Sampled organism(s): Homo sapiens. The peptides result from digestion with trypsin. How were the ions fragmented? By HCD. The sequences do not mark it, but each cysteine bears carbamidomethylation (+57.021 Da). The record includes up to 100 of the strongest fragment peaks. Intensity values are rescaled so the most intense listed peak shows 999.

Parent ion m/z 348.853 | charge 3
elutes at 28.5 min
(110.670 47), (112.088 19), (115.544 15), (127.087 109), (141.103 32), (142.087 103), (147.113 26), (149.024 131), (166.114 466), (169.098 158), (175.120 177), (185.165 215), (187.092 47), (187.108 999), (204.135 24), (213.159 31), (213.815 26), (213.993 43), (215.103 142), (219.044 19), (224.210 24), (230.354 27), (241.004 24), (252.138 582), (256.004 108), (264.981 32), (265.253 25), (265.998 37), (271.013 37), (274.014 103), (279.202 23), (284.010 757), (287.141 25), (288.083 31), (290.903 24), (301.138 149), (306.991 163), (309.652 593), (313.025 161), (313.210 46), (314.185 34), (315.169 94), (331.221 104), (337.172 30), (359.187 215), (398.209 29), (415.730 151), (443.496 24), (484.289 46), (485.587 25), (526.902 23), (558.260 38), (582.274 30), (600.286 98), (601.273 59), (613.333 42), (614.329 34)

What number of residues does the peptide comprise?
9 residues long.

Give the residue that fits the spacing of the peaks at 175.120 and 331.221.
Gap: 156.101 | Match: arginine (R) | Residue mass: 156.101

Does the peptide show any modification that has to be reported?
Yes; deamidation on N5.

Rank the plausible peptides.
DVLVN(deam)GDRR
Confidence: very high

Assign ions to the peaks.
Imm-R-NH3 (112.088); y2^2 (166.114); y1 (175.120); internal VL-CO (185.165); a2 (187.108); internal VL (213.159); b2 (215.103); y4^2 (252.138); internal N(deam)GD (288.083); y5-NH3^2 (301.138); y5^2 (309.652); y2-H2O (313.210); y2 (331.221); y6^2 (359.187); y7^2 (415.730); b6-NH3 (582.274); y5-H2O (600.286); y5-NH3 (601.273)

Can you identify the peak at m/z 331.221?
That's y2 at m/z 331.221, in other words the last 2 residues (RR), charge 1+.